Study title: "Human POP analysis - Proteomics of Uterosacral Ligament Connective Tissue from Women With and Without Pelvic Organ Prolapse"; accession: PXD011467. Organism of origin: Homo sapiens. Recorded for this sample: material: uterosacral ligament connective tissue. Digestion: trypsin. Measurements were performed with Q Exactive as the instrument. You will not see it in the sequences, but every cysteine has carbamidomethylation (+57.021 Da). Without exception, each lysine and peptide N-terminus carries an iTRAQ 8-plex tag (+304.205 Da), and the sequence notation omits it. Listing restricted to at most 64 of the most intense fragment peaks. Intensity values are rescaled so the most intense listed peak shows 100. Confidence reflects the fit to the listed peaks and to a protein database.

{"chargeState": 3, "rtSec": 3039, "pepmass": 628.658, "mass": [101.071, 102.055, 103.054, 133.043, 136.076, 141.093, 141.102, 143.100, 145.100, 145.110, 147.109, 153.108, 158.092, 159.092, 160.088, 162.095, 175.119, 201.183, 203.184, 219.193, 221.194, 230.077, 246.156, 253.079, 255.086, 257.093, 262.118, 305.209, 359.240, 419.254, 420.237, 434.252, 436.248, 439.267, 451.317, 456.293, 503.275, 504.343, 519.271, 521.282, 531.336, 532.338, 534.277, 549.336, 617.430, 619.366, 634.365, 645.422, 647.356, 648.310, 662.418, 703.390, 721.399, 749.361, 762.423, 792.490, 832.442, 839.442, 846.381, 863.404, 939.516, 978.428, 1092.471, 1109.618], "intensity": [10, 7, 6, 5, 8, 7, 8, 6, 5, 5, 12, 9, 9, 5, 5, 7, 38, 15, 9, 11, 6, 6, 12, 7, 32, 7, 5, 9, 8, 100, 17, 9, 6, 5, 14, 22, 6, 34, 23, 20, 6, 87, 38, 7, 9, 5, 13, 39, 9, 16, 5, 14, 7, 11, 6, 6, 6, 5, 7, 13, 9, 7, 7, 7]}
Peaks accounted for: 102.055 E immonium; 133.043 C(cam) immonium; 158.092 y1-NH3; 175.119 y1; 230.077 int ND; 246.156 y2; 262.118 int FN; 359.240 y3; 419.254 b1; 504.343 a2; 519.271 y4; 532.338 b2; 617.430 a3; 645.422 b3; 648.310 y5; 749.361 y6; 792.490 b4; 846.381 y7-NH3; 863.404 y7; 978.428 y8; 1092.471 y9
Top hit: NLLFNDNTECLAR
Chance of being right: 99%
Chemical formula: C73[13C]7H130N23[15N]O26S
Monoisotopic mass: 1882.9514 Da
Explained intensity: 51%
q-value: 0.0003
From protein: Lactotransferrin (LTF, P02788)
Neutral mass: 1882.952 Da
Order not shown by the fragments: none